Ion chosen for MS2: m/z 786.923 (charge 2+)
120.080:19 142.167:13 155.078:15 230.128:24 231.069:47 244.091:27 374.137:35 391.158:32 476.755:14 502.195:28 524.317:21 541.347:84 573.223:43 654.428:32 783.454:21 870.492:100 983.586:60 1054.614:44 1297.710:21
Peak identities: 541.347 (y5) | 654.428 (y6) | 870.492 (y8) | 983.586 (y9) | 1054.614 (y10) | 1297.710 (y12) | 391.158 (b3) | 524.317 (y5-NH3) | 374.137 (b3-NH3) | 502.195 (b4-NH3) | 573.223 (b5-NH3) | 244.091 (int. DQ) | 120.080 (imm F)
Proposed peptide: QFDQAISEIPGVLR
Assignment confidence: 99%
PTMs: none | Chemical formula: C70H113N19O22 | Monoisotopic mass: 1571.8308 Da | Matched intensity: 80% | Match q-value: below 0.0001 | Source protein: Aminotransferase (araT, A0A0H2UN02) | Organism: Streptococcus pneumoniae

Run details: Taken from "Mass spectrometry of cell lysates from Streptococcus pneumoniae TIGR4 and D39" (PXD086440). The study covers Streptococcus pneumoniae TIGR4 and Streptococcus pneumoniae D39. Proteins were subjected to digestion with trypsin. The instrument was Q Exactive HF.